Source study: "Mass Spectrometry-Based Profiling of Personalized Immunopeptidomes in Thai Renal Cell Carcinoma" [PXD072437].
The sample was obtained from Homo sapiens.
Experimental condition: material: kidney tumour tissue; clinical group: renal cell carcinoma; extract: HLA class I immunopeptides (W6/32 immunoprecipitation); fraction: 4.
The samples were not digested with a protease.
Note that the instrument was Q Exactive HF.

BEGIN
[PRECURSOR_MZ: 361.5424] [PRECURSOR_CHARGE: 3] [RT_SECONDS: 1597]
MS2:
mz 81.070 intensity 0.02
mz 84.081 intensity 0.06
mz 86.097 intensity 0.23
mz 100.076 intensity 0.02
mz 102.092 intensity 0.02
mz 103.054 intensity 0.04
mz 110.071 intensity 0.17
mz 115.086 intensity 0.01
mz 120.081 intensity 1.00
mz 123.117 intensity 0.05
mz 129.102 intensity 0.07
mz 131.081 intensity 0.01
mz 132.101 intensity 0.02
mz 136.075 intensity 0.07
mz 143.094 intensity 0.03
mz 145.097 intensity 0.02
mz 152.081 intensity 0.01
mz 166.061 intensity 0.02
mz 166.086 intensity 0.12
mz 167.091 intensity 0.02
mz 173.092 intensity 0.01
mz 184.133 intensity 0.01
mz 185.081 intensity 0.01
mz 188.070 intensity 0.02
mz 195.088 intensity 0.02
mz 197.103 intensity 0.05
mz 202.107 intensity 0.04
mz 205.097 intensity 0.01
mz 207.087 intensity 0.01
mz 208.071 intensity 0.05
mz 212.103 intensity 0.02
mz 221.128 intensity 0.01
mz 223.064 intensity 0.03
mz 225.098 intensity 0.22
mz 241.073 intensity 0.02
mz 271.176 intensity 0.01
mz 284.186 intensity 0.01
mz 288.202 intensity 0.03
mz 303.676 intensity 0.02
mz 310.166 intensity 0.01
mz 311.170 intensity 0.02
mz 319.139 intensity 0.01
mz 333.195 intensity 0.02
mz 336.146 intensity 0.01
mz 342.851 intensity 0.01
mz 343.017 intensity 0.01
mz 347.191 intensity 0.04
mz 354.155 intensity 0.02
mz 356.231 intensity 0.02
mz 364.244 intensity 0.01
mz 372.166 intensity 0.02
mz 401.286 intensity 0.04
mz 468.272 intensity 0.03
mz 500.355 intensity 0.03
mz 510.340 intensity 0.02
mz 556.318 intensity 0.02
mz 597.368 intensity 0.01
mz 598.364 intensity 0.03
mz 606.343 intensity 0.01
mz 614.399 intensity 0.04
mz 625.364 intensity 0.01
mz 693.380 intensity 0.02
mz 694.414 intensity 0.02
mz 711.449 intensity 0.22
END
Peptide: FSHPNVIRL
Assignment confidence: 99%
Modified residues: none
Intensity explained: 67%
Bond coverage: 7 of 8
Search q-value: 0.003
Neutral mass: 1081.605 Da
Fragment assignments: 120.081 (immonium F) | 86.097 (immonium L/I) | 225.098 (int SH) | 711.449 (y6) | 110.071 (immonium H) | 197.103 (int SH-CO) | 614.399 (y5) | 401.286 (y3) | 500.355 (y4) | 288.202 (y2) | 468.272 (y8²⁺) | 132.101 (y1) | 356.231 (y6²⁺) | 212.103 (int PN) | 372.166 (b3) | 354.155 (b3-H2O) | 311.170 (int PNV) | 207.087 (int SH-H2O) | 597.368 (y5-NH3) | 271.176 (y2-NH3)